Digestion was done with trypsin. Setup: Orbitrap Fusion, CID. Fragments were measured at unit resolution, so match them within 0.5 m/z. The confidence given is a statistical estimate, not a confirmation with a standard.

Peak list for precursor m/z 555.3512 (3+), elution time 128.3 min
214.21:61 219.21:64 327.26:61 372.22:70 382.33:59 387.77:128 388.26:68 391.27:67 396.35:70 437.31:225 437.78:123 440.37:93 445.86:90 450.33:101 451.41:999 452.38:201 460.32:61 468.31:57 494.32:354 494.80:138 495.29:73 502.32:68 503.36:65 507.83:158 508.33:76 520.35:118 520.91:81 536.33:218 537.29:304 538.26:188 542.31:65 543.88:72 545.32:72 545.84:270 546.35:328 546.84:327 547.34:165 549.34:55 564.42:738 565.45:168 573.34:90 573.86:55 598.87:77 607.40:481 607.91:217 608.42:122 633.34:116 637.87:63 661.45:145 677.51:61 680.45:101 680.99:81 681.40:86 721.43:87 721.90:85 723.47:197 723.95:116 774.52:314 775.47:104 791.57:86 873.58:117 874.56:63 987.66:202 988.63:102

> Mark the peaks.
m/z 451.41: y1
m/z 564.42: y2
m/z 677.51: y3
m/z 791.57: y4
m/z 396.35: y4^2
m/z 445.86: y5^2
m/z 502.32: y6^2
m/z 661.45: b3
m/z 774.52: b4
m/z 387.77: b4^2
m/z 873.58: b5
m/z 987.66: b6
m/z 494.32: b6^2
m/z 607.40: b8^2
m/z 520.35: a2
m/z 633.34: a3
m/z 452.38: y1 iso1
m/z 565.45: y2 iso1
m/z 775.47: b4 iso1
m/z 874.56: b5 iso1
m/z 988.63: b6 iso1

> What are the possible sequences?
[+304.2054]-DQLIVNLLK[+304.2054]
Probability: 0.99
Close rivals: n/a